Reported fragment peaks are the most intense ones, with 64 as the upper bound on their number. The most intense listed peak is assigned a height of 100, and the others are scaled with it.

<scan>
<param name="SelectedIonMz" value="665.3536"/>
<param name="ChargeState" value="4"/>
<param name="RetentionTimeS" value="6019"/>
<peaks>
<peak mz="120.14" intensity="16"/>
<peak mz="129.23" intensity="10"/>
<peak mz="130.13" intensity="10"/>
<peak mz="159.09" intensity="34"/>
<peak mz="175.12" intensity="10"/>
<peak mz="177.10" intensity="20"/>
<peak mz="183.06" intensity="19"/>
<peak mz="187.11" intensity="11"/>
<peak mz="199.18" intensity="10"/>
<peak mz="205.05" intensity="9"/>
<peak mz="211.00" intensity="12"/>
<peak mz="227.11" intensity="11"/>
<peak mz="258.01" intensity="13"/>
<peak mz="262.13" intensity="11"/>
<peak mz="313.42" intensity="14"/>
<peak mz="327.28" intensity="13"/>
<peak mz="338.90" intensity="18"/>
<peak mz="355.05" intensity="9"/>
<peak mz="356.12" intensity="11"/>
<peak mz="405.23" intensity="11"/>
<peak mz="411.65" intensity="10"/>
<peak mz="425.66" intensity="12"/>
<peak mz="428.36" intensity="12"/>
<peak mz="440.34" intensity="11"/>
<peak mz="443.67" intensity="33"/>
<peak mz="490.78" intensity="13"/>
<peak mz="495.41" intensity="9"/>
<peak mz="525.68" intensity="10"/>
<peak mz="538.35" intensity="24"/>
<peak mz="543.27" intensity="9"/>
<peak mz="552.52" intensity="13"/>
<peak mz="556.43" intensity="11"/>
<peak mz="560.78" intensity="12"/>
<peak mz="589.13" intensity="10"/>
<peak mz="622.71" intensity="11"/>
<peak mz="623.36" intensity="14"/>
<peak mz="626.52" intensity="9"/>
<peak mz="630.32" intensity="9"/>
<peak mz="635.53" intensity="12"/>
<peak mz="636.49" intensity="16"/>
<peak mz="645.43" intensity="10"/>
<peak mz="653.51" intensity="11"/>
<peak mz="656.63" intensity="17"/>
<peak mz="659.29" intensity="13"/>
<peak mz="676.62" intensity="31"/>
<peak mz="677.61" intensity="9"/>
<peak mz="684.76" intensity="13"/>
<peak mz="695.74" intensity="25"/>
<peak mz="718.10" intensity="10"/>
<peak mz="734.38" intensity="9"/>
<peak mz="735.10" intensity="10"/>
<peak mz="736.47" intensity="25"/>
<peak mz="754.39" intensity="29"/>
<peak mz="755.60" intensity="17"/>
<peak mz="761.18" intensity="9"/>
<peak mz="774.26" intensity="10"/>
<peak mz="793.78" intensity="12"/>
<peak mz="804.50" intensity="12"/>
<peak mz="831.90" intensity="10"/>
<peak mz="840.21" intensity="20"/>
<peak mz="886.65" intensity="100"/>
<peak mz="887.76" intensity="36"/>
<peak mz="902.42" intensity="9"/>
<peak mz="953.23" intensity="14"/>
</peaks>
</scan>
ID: AGWKLPTPEASMFAWVPIPEKFR
Confidence in the match: confident
Modified residues: none
Molecular formula: C128H188N30O30S
Precursor error: +0.9 ppm
Protein match: Aminotransferase (BK022_11940, A0A1S1P5F4)
Observed mass: 2657.385 Da
Matched peaks: {"886.65": "y7+", "887.76": "y7+ iso1", "159.09": "imm. W", "443.67": "b4+ or y7++", "676.62": "y5+", "695.74": "y11++", "840.21": "y14++", "120.14": "imm. F", "953.23": "y16++", "804.50": "y13++", "635.53": "b12++ or b6-H2O+", "653.51": "b6+", "556.43": "b5+", "129.23": "b2+", "175.12": "y1+", "677.61": "y5+ iso1", "761.18": "y12++"}

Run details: The biological material was derived from Methylorubrum extorquens PA1. Recorded for this sample: strain: PA1; material: bacterial cells. Proteolytic enzyme: trypsin. The fragmentation method was HCD, and the measurements were made on Orbitrap Fusion. The fragment scans are low resolution (about ±0.5 m/z).